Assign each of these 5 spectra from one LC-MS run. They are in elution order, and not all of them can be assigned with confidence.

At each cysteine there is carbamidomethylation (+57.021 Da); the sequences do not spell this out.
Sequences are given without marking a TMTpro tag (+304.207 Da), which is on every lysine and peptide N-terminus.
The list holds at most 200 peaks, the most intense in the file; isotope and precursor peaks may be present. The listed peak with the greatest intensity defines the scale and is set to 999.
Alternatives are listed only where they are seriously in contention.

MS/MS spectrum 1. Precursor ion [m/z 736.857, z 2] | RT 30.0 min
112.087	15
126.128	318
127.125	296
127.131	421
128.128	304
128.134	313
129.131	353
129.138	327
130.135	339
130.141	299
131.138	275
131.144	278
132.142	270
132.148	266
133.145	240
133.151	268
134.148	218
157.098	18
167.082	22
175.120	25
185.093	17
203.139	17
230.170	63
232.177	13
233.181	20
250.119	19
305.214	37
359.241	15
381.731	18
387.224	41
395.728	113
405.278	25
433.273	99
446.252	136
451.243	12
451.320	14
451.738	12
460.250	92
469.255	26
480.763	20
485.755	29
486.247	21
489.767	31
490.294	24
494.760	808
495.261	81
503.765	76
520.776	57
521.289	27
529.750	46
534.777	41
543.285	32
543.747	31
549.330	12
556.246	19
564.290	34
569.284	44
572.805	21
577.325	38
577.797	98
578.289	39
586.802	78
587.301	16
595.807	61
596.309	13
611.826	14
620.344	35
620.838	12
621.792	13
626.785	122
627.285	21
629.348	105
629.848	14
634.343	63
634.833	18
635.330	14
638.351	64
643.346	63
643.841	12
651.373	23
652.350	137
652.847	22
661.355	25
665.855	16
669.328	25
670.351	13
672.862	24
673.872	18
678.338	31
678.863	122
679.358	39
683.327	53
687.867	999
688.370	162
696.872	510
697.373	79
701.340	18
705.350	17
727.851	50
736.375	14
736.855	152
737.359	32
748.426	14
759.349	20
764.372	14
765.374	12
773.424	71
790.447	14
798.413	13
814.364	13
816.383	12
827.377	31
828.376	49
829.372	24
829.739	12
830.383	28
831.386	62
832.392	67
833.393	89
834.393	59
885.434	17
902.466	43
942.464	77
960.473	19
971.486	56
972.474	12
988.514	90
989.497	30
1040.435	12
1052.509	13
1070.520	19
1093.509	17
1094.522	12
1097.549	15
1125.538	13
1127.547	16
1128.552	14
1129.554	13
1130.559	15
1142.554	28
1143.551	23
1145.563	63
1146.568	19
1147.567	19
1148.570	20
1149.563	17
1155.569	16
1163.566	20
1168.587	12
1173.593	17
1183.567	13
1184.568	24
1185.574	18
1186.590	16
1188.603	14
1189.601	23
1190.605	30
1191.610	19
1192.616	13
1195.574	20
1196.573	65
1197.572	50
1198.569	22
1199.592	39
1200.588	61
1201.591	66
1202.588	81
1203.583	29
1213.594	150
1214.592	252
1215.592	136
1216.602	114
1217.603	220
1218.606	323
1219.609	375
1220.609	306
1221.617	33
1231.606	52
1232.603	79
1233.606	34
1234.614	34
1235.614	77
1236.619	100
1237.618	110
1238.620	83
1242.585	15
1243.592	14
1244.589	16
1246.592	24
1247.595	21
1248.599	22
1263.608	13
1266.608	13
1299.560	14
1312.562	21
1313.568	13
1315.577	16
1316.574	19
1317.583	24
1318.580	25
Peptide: QGSGRES[Phospho]PSLA (confident)
Mods: phosphorylation on S7; Elemental formula: C51[13C]7H99N16[15N]2O24P; Matched intensity: 55%
Explained peaks:
112.09: imm. R-17
126.13: reporter ion
127.13: reporter ion
127.13: reporter ion
128.13: reporter ion
128.13: reporter ion
129.13: reporter ion
129.14: reporter ion
130.14: reporter ion
130.14: reporter ion
131.14: reporter ion
131.14: reporter ion
132.14: reporter ion
132.15: reporter ion
133.15: reporter ion
133.15: reporter ion
134.15: reporter ion
203.14: y2
305.21: tag ion
387.22: y4
395.73: b5^2
405.28: a1
433.27: b1
451.24: b6-18^2
451.74: b6-17^2
460.25: b6^2
490.29: b2
494.76: b7-98^2
495.26: b7-98^2 iso1
543.29: b8-98^2
543.75: b7^2
549.33: a3
577.33: b3
586.80: b9-98^2
587.30: b9-98^2 iso1
626.79: b9-18^2
627.29: b9-18^2 iso1
634.34: b4
643.35: b10-98^2
683.33: b10-18^2
687.87: parent-98^2
688.37: parent-98^2 iso1
727.85: parent-18^2
736.86: parent^2
737.36: parent^2 iso1
773.42: b5-17
790.45: b5
798.41: y8-98
885.43: y9-98
902.47: b6-17
942.46: y10-98
988.51: b7-98
1040.44: y10

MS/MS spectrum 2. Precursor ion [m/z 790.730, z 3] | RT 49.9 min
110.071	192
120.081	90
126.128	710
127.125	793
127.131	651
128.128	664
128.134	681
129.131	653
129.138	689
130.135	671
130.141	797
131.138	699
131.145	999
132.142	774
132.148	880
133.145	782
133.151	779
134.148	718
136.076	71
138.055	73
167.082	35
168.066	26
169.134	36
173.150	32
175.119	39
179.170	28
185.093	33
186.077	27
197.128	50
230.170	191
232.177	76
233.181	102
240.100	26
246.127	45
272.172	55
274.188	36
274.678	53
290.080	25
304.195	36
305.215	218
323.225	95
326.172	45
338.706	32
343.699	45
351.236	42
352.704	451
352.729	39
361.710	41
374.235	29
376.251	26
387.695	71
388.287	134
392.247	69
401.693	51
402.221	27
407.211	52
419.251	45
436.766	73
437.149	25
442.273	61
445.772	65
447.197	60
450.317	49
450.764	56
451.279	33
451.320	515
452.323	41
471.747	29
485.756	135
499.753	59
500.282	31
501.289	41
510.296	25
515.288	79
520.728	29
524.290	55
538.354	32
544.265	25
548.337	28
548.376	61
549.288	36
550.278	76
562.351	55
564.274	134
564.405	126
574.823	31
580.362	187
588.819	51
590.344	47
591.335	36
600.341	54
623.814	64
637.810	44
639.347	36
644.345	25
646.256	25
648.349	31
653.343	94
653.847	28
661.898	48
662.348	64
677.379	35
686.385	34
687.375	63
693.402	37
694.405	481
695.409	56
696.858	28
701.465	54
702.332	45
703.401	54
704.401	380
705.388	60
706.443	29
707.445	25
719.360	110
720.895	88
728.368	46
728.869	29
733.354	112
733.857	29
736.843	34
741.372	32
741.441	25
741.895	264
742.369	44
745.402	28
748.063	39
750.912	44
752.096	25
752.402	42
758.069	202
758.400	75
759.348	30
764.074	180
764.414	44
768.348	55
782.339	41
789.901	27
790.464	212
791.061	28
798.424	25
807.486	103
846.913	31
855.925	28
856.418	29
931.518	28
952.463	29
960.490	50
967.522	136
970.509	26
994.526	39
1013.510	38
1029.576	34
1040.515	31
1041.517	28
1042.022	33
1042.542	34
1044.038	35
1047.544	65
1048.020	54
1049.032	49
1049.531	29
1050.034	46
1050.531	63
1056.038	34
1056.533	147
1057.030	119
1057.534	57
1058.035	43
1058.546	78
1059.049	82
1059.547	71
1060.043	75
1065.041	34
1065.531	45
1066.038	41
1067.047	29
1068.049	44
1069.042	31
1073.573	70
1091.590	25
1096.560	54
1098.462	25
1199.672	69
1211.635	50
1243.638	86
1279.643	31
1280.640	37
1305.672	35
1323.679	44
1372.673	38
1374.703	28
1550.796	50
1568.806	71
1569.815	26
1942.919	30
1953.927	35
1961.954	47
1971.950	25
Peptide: SRSS[Phospho]PVEFECINEK (fairly confident) or SRS[Phospho]SPVEFECINEK (doubtful)
Mods: phosphorylation on S4; Elemental formula: C86[13C]14H163N22[15N]4O35PS; Matched intensity: 69%
Explained peaks (top candidate):
120.08: imm. F
126.13: reporter ion
127.13: reporter ion
127.13: reporter ion
128.13: reporter ion
128.13: reporter ion
129.13: reporter ion
129.14: reporter ion
130.14: reporter ion
130.14: reporter ion
131.14: reporter ion
131.15: reporter ion
132.14: reporter ion
132.15: reporter ion
133.15: reporter ion
133.15: reporter ion
134.15: reporter ion
169.13: PV-28 internal
197.13: PV internal
274.68: b2^2
290.08: EC internal
305.22: tag ion
326.17: PVE internal
352.70: b4-98^2
392.25: b1
401.69: b4^2
437.15: FEC internal
450.76: b6-98^2
451.32: y1
452.32: y1 iso1
499.75: b6^2
515.29: b7-98^2
562.35: y2-18
564.27: b7^2
580.36: y2
588.82: b8-98^2
637.81: b8^2
653.34: b9-98^2
653.85: b9-98^2 iso1
677.38: y3-17
694.41: y3
695.41: y3 iso1
702.33: b9^2
704.40: b4-98
733.35: b10-98^2
733.86: b10-98^2 iso1
758.07: parent-98^3
758.40: parent-98^3 iso1
782.34: b10^2
807.49: y4
846.91: b12-98^2
967.52: y5
1096.56: y6
1243.64: y7
1305.67: b9-98
1372.67: y8
1550.80: y10-18
1568.81: y10
1569.82: y10 iso1

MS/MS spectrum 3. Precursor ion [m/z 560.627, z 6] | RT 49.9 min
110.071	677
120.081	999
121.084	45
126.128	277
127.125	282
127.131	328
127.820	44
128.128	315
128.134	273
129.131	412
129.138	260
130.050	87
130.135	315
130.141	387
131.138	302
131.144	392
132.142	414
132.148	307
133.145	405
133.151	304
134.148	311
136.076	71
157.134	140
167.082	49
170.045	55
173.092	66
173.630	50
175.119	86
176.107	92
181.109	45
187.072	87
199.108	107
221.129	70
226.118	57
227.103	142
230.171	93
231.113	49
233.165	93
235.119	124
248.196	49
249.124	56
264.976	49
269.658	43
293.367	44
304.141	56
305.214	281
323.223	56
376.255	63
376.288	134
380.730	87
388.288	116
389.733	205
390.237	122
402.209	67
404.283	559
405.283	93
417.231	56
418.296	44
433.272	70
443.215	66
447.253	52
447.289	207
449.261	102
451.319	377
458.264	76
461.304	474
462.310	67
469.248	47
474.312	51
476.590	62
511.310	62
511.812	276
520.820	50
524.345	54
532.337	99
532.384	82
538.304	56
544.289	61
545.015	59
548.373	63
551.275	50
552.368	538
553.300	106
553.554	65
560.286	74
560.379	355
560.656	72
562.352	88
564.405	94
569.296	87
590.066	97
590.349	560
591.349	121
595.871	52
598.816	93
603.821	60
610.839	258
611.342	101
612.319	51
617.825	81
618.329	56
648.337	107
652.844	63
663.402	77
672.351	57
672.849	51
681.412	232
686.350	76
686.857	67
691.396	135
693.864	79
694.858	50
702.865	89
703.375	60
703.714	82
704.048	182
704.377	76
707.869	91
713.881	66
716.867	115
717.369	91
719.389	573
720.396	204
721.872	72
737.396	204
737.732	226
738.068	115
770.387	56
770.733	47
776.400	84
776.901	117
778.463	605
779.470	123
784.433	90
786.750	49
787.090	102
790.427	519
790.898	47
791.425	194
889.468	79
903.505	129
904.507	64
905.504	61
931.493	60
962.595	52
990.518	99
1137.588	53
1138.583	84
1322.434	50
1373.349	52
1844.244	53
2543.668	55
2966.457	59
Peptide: VGEEALFTSGRPLTAHS[Phospho]PHAHPETK at M+1 (fairly confident)
Mods: phosphorylation on S17; Elemental formula: C133[13C]14H232N37[15N]4O46P; Matched intensity: 67%
Explained peaks:
110.07: imm. H
120.08: imm. F
121.08: imm. F iso1
126.13: reporter ion
127.13: reporter ion
127.13: reporter ion
128.13: reporter ion
128.13: reporter ion
129.13: reporter ion
129.14: reporter ion
130.14: reporter ion
130.14: reporter ion
131.14: reporter ion
131.14: reporter ion
132.14: reporter ion
132.15: reporter ion
133.15: reporter ion
133.15: reporter ion
134.15: reporter ion
173.09: TA internal
187.07: GE internal
199.11: PE-28 internal
221.13: FT-28 internal
227.10: PE internal
231.11: FT-18 internal
235.12: PH internal
249.12: FT internal
305.21: tag ion
376.29: a1
380.73: y4-18^2
389.73: y4^2
390.24: y4^2 iso1
402.21: TSGR internal
404.28: b1
405.28: b1 iso1
443.22: EEAL internal
449.26: y5-18^2
451.32: y1
458.26: y5^2
461.30: b2
462.31: b2 iso1
552.37: y2
562.35: a3
590.35: b3
591.35: b3 iso1
610.84: y8^2
611.34: y8^2 iso1
663.40: y3-18
672.35: parent^5
681.41: y3
691.40: a4
713.88: y10-98^2
719.39: b4
720.40: b4 iso1
778.46: y4
779.47: y4 iso1
790.43: b5
791.43: b5 iso1
903.51: b6
904.51: b6 iso1
905.50: b6 iso2

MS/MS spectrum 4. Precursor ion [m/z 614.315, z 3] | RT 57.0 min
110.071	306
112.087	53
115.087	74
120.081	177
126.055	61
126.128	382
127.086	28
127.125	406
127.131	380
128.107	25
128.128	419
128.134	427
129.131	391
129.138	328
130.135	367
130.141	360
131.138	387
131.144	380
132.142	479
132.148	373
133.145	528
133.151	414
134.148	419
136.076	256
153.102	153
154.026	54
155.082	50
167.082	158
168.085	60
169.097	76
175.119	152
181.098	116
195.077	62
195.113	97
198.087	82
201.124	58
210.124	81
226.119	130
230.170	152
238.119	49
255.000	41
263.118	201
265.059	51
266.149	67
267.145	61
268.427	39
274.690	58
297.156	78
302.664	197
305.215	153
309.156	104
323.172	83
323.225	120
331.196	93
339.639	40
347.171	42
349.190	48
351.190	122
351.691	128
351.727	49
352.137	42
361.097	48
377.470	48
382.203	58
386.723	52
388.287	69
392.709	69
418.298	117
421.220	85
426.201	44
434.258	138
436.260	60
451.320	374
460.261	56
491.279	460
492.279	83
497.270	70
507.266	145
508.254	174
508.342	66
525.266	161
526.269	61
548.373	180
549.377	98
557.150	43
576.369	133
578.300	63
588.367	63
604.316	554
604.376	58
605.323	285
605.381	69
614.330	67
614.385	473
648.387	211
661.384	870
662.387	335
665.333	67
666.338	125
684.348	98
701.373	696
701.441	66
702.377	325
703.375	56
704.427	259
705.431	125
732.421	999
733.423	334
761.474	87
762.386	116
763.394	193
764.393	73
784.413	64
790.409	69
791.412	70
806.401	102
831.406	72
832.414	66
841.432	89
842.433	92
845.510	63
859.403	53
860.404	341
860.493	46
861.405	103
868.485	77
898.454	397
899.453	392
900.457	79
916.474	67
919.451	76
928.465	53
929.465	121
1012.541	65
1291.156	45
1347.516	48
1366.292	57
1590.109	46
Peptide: EGIGAIGGT[Phospho]PPAFNR (confident)
Mods: phosphorylation on T9; Elemental formula: C72[13C]7H127N20[15N]2O26P; Matched intensity: 64%
Explained peaks:
112.09: imm. R-17
120.08: imm. F
126.13: reporter ion
127.13: reporter ion
127.13: reporter ion
128.13: reporter ion
128.13: reporter ion
129.13: reporter ion
129.14: reporter ion
130.14: reporter ion
130.14: reporter ion
131.14: reporter ion
131.14: reporter ion
132.14: reporter ion
132.15: reporter ion
133.15: reporter ion
133.15: reporter ion
134.15: reporter ion
169.10: PA internal
175.12: y1
195.11: PP internal
266.15: PPA internal
302.66: y5^2
305.22: tag ion
351.19: y6^2
392.71: y7-98^2
421.22: y8-98^2
434.26: b1
491.28: b2
492.28: b2 iso1
507.27: y4
576.37: a3
604.32: y5
605.32: y5 iso1
661.38: b4
662.39: b4 iso1
684.35: y6-17
701.37: y6
702.38: y6 iso1
703.38: y6 iso2
704.43: a5
705.43: a5 iso1
732.42: b5
733.42: b5 iso1
784.41: y7-98
841.43: y8-98
842.43: y8-98 iso1
845.51: b6
898.45: y9-98
899.45: y9-98 iso1
900.46: y9-98 iso2

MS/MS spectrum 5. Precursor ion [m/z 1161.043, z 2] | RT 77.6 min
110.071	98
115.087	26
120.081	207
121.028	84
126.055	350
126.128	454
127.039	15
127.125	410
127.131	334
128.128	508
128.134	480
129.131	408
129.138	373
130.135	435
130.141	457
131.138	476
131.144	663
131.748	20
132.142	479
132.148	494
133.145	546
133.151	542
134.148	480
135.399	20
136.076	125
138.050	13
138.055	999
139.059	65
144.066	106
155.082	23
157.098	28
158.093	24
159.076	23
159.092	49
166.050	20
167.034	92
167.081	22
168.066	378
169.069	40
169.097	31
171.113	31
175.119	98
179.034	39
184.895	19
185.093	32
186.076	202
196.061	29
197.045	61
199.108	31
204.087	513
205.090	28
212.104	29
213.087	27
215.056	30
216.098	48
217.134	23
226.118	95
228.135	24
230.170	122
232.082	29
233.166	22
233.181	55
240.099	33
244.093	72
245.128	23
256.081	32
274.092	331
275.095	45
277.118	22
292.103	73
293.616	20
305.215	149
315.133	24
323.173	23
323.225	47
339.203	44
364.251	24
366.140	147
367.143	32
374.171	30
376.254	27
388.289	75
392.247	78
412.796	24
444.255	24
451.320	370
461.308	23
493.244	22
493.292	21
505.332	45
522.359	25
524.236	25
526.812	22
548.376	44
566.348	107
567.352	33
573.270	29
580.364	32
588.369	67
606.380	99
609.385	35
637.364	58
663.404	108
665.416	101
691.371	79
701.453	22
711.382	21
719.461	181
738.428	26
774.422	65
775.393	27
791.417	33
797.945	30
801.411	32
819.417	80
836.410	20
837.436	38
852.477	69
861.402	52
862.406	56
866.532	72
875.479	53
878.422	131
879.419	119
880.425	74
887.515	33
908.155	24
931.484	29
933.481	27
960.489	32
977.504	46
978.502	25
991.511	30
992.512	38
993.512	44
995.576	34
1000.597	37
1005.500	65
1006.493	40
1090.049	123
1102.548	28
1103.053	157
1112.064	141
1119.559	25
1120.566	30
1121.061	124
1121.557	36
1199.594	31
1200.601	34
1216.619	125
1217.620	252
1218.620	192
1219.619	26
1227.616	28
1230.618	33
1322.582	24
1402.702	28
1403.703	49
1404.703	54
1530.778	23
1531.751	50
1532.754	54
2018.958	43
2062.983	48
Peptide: STS[Phospho]EGAWPQLPSGLSMMR at M+2 (doubtful) or ST[Phospho]SEGAWPQLPSGLSMMR at M+2 (doubtful) or S[Phospho]TSEGAWPQLPSGLSMMR at M+2 (doubtful) or ST[Phospho]SEGAWPQ[Deamidated]LPSGLSMMR at M+1 (doubtful)
Explained peaks (top candidate):
126.13: reporter ion
127.13: reporter ion
127.13: reporter ion
128.13: reporter ion
128.13: reporter ion
129.13: reporter ion
129.14: reporter ion
130.14: reporter ion
130.14: reporter ion
131.14: reporter ion
131.14: reporter ion
132.14: reporter ion
132.15: reporter ion
133.15: reporter ion
133.15: reporter ion
134.15: reporter ion
158.09: y1-17
159.09: imm. W
175.12: y1
305.22: tag ion
364.25: a1
392.25: b1
493.29: b2
524.24: y4
819.42: b6-98
861.40: y8-17
862.41: y8-17 iso1
878.42: y8
879.42: y8 iso1
880.43: y8 iso2
991.51: y9
992.51: y9 iso1
993.51: y9 iso2
1005.50: b7-98
1102.55: b8-98
1119.56: y10
1120.57: y10 iso1
1199.59: y11-17
1200.60: y11-17 iso1
1216.62: y11
1217.62: y11 iso1
1218.62: y11 iso2
1219.62: y11 iso3
1230.62: b9-98
1402.70: y12
1403.70: y12 iso1
1404.70: y12 iso2

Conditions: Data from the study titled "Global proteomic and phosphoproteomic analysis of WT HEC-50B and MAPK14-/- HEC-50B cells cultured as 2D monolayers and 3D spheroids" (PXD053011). The biological source of the sample is Homo sapiens. Sample conditions: strain: HEC-50B; material: cells; time: 12 days culture; extract: phosphopeptides (Fe-NTA enrichment); mixed conditions: wild type and MAPK14 knockout, 2D monolayer and 3D spheroid; fraction: 4. Proteins were digested with trypsin. Acquisition details: instrument Orbitrap Exploris 480, fragmentation HCD.